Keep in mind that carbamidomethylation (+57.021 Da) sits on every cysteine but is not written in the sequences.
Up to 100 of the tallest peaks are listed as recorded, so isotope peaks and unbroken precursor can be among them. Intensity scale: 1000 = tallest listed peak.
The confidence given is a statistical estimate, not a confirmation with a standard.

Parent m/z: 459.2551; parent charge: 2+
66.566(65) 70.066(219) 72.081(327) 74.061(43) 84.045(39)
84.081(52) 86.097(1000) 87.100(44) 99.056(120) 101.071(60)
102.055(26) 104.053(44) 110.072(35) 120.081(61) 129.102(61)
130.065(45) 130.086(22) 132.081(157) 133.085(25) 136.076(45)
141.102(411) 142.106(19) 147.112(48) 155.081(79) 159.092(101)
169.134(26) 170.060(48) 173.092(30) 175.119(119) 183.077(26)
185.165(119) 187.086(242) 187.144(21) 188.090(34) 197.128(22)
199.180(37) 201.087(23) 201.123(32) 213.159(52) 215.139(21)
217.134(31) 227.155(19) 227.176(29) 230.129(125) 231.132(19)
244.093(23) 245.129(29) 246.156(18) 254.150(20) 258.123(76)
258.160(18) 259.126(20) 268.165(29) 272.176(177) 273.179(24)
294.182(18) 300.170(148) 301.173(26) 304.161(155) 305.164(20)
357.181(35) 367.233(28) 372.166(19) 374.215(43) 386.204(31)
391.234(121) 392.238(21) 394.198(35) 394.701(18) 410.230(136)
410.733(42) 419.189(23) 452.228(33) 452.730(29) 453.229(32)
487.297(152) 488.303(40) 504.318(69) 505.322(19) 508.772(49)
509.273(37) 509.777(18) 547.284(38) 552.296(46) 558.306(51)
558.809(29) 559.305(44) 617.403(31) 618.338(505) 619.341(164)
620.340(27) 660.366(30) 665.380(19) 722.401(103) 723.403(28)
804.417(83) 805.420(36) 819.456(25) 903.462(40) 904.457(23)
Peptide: LWMLQAR (confident)
PTMs: none
Chemical formula: C42H68N12O9S
Monoisotopic mass: 916.4953 Da
Intensity explained: 39%
Bond coverage: 6 of 6
Precursor neutral mass: 916.496 Da
Stretches of unproven order: none
Peak identities:
mz,ion
84.045,immonium Q-17
86.097,immonium L/I
87.100,immonium L/I M+1
101.071,immonium Q
104.053,immonium M
159.092,immonium W
175.119,y1
246.156,y2
272.176,a2
273.179,a2 M+1
300.170,b2
301.173,b2 M+1
374.215,y3
394.198,y6-17^2
394.701,y6-17^2 M+1
487.297,y4
488.303,y4 M+1
618.338,y5
619.341,y5 M+1
620.340,y5 M+2
804.417,y6
805.420,y6 M+1

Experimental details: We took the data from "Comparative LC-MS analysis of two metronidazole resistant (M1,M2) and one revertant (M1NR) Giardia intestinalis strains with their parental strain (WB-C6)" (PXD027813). Sample species: Giardia lamblia ATCC 50803. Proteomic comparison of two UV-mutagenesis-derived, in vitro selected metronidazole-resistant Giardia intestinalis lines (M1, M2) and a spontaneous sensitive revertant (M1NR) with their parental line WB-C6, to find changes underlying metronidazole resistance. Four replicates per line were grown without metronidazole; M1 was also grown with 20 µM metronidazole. Proteins were cut into peptides with trypsin. The measurements used Q Exactive Plus as the mass spectrometer and HCD for fragmentation.